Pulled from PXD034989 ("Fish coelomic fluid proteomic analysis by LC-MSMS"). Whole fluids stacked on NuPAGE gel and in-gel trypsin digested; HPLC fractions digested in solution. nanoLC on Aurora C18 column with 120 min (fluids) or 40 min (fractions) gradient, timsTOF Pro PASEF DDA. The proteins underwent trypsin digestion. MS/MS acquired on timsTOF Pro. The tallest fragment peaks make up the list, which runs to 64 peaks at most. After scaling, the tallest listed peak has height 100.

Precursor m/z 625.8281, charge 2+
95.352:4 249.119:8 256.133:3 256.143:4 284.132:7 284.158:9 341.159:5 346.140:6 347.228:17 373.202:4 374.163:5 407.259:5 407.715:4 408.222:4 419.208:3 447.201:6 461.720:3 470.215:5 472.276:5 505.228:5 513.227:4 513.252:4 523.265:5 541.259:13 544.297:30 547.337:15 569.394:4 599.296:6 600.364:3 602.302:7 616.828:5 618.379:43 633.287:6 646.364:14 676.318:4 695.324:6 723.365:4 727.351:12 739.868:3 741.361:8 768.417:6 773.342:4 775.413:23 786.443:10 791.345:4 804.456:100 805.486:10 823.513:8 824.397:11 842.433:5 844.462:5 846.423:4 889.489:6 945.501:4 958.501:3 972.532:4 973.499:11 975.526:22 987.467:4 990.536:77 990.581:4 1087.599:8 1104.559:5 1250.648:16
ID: YPWWASITVK
Chance of being right: 99%
PTMs: none | Precursor mass error: -6.3 ppm | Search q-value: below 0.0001 | Protein match: C3/C5 convertase (LOC116064868, A0A8C9YEC5) | Protein positions: 485-494 | Neutral mass: 1249.642 Da
Labelled peaks: [(347.228, "y3"), (419.208, "a3"), (447.201, "b3"), (470.215, "int. PWW"), (544.297, "y9^2"), (547.337, "y5"), (600.364, "y6-H2O"), (616.828, "precursor-H2O^2"), (618.379, "y6"), (633.287, "b4"), (773.342, "b6-H2O"), (786.443, "y7-H2O"), (791.345, "b6"), (804.456, "y7"), (972.532, "y8-H2O"), (973.499, "y8-NH3"), (987.467, "b8-H2O"), (990.536, "y8"), (1087.599, "y9"), (1104.559, "b9"), (1250.648, "precursor")]